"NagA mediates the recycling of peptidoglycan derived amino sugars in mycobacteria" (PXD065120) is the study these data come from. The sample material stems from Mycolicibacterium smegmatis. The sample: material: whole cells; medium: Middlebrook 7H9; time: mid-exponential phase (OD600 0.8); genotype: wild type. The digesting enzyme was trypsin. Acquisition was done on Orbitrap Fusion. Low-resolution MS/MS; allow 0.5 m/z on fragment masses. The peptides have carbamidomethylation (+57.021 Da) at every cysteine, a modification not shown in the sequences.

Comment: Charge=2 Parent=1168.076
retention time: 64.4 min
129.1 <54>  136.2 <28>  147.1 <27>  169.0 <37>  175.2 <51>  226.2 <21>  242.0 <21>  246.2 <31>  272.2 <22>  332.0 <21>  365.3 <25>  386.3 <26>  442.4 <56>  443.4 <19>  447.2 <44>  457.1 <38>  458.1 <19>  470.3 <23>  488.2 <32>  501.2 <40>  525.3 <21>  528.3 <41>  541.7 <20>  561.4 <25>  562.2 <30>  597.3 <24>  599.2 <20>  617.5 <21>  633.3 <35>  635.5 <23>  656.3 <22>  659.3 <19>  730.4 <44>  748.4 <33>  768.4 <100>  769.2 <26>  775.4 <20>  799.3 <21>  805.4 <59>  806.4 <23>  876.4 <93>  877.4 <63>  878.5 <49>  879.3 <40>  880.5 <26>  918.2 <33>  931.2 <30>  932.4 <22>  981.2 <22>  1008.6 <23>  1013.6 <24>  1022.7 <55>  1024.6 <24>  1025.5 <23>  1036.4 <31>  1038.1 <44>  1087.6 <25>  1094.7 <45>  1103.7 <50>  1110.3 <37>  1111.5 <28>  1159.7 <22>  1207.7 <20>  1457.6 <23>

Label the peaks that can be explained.
y1 at 147.1, y2 at 246.2, y4 at 442.4, y7 at 805.4, y10 at 1094.7, y11 at 1207.7, b2 at 169.0, b3 at 332.0, b4 at 447.2, b6 at 633.3, b7 at 748.4, y1-H2O at 129.1, y5-H2O at 561.4, b7-H2O at 730.4, immonium Y at 136.2, y4 isotope at 443.4, y7 isotope at 806.4

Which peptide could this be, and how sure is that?
PAYDGEDAPVLLSSDPEHPVVK (very strong, 99%)

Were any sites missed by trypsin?
No missed sites.

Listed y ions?
y1, y2, y4, y7, y10 and y11.

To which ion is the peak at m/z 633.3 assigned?
The ion observed at m/z 633.3 is b6. It represents the first 6 residues (PAYDGE), charge 1+.

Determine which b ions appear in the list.
b2, b3, b4, b6 and b7.